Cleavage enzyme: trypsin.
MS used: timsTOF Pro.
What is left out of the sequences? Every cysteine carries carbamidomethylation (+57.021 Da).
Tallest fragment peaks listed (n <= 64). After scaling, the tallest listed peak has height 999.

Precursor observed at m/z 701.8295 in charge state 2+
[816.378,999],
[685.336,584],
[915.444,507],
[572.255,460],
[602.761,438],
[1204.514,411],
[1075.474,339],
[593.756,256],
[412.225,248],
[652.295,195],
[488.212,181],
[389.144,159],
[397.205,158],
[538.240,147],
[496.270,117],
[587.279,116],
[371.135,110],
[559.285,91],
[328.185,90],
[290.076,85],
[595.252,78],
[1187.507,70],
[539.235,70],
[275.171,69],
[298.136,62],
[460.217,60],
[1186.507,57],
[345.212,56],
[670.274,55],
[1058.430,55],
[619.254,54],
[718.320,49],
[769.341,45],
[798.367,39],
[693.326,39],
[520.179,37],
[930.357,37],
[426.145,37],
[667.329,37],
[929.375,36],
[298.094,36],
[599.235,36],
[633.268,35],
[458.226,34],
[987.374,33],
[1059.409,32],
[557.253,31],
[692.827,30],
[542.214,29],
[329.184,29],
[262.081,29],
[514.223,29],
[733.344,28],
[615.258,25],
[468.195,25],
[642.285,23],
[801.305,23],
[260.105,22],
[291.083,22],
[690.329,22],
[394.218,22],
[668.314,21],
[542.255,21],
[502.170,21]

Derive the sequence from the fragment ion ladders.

Precursor neutral mass is 1401.644 Da (m/z 701.8295, charge state 2+).

The y ladder begins at 19.018 (water plus a proton) and is read from the C-terminus:
y 275.171: +256.153 = perhaps K + Q (order unknown)
y 412.225: +137.054 = H
y 572.255: +160.030 = C(+57.02)
y 685.336: +113.081 = L/I
y 816.378: +131.042 = M
y 915.444: +99.066 = V
y 1075.474: +160.030 = C(+57.02)
y 1204.514: +129.040 = E
Final y -> MH+: 198.14 = a gap consistent with V + V

Starting from a proton (1.007), the b series reads from the N-terminus:
b 328.185: +327.178 = a stretch of undetermined residues
b 488.212: +160.027 = C(+57.02)
b 587.279: +99.067 = V
b 718.320: +131.041 = M

Result: [198.14]ECVMLCH[256.153], incomplete where a mass is shown. Mass does not tell L from I, so L stands for either.

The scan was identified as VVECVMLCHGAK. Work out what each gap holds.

198.14 Da is VV, whose residues add up to 198.137.
256.153 Da is GAK, whose residues add up to 256.154.
Total: 1401.657 Da calculated, 1401.644 Da from the precursor.

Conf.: almost certain
Identified fragments: 275.171: y(3); 412.225: y(4); 572.255: y(5); 685.336: y(6); 816.378: y(7); 915.444: y(8); 458.226: y(8)²⁺; 1075.474: y(9); 538.240: y(9)²⁺; 1204.514: y(10); 602.761: y(10)²⁺; 652.295: y(11)²⁺; 328.185: b(3); 488.212: b(4); 587.279: b(5); 718.320: b(6); 394.218: y(4)-H2O; 668.314: y(6)-NH3; 1186.507: y(10)-H2O; 593.756: y(10)-H2O²⁺; 460.217: a(4); 559.285: a(5); 690.329: a(6); 692.827: precursor-H2O²⁺; 260.105: int CV; 262.081: int EC-CO; 290.076: int EC; 298.094: int CH; 371.135: int VEC-H2O; 389.144: int VEC; 468.195: int LCHG; 542.214: int MLCH; 693.326: precursor-H2O²⁺+i; 1187.507: y(10)-H2O+i